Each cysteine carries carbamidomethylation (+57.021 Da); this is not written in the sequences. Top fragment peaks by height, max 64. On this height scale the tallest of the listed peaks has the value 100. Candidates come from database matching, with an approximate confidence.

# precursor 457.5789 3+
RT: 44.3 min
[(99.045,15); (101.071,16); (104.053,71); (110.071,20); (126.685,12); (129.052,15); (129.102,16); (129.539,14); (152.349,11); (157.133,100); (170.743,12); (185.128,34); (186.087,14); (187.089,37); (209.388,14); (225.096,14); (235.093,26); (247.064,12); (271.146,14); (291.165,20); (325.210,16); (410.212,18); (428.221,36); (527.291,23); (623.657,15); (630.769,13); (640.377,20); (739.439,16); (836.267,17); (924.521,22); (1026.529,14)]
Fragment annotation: 291.165 (y3), 428.221 (y4), 527.291 (y5), 640.377 (y6), 739.439 (y7), 924.521 (y9), 185.128 (b2), 129.102 (y1-H2O), 410.212 (y4-H2O), 157.133 (a2), 186.087 (internal GQ), 225.096 (internal HS), 101.071 (imm. Q), 104.053 (imm. M), 110.071 (imm. H)
ID: ALMMGQVLVHSGK (confidence 0.99)
Modifications: none; Calculated monoisotopic mass: 1369.7210 Da; Mass error: -4.5 ppm; Matched intensity: 63%; Bond coverage: 7 of 12; From protein: Putative NADH-quinone oxidoreductase, subunit G (NITMOv2_0163, A0A0K2G6N0); Protein's organism: Nitrospira moscoviensis; Cleavage: one end was not made by the enzyme

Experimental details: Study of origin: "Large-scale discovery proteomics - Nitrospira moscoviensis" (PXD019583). Biological source: Nitrospira moscoviensis. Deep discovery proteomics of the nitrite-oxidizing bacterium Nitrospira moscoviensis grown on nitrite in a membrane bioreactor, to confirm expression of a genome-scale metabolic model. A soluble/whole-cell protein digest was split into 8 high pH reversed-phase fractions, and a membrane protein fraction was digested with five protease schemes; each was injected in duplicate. Proteolytic enzyme: trypsin. Acquisition instrument: Q Exactive.